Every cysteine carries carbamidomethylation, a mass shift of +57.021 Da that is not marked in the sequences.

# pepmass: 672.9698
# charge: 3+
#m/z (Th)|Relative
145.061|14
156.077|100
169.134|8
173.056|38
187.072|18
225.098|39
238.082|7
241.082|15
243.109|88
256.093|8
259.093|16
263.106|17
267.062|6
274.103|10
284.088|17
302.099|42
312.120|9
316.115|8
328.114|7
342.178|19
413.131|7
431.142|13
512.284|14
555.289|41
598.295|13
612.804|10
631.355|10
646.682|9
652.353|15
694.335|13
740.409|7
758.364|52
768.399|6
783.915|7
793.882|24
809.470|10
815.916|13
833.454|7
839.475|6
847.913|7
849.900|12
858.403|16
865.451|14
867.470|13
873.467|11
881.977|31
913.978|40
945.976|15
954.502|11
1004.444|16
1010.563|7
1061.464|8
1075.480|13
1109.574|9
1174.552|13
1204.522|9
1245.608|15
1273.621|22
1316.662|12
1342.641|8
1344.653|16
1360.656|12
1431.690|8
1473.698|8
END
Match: DGEEAGAYDGPRTADGIVSH
Estimated confidence: 99%
Modified residues: none
Chemical formula: C83H125N25O34
Error: +2.7 ppm
Backbone bonds with an ion: 11 of 19
Precursor neutral mass: 2015.888 Da
Order not fixed by the main ion series: D1-G2, G6-A7, G10-D15, G16-I17
Matched peaks: a2 = 145.061 | y1 = 156.077 | b2 = 173.056 | int(GE) = 187.072 | y2-H2O = 225.098 | int(EE-H2O) = 241.082 | y2 = 243.109 | int(EE) = 259.093 | a3 = 274.103 | b3-H2O = 284.088 | b3 = 302.099 | int(GEE) = 316.115 | y3 = 342.178 | b4-H2O = 413.131 | b4 = 431.142 | y5 = 512.284 | y11 2+ = 555.289 | int(PRTADG) = 598.295 | y12 2+ = 612.804 | y13 2+ = 694.335 | y15 2+ = 758.364 | y16 2+ = 793.882 | y17 2+ = 858.403 | y11 = 1109.574

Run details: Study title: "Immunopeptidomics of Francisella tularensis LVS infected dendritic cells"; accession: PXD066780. The spectra come from peptides that were not subjected to protease digestion. Source instrument: Q Exactive.